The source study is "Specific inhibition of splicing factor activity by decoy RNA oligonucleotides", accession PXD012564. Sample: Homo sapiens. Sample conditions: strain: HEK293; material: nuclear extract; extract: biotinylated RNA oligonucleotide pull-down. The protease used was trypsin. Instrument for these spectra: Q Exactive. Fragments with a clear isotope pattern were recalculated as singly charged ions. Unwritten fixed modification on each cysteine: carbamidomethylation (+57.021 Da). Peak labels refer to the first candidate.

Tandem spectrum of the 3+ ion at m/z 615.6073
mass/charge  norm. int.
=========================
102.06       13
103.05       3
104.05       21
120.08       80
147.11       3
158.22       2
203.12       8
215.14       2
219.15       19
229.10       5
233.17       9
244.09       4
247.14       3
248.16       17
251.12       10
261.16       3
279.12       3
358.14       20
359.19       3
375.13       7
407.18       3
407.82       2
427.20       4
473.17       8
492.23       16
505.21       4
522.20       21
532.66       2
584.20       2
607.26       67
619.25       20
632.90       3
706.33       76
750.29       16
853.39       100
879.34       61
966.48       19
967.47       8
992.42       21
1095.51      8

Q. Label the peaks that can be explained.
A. 147.11 y1 +K, 248.16 y2 +T, 492.23 y4 +DE, 607.26 y5 +D, 706.33 y6 +V, 853.39 y7 +F, 427.20 y7²⁺, 966.48 y8 +I, 1095.51 y9 +E, 279.12 b2 +FM, 407.18 b3 +Q, 522.20 b4 +D, 619.25 b5 +P, 750.29 b6 +M, 879.34 b7 +E, 992.42 b8 +I, 359.19 y3-H2O, 251.12 a2, 219.15 internal-FV-CO, 229.10 internal-PM, 233.17 internal-IF-CO, 244.09 internal-QD, 247.14 internal-FV, 261.16 internal-IF, 358.14 internal-PME, 375.13 internal-MQD, 473.17 internal-DPME, 102.06 imm. E, 104.05 imm. M, 120.08 imm. F

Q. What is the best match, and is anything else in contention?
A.
1. FMQDPMEIFVDDETK, probability 99%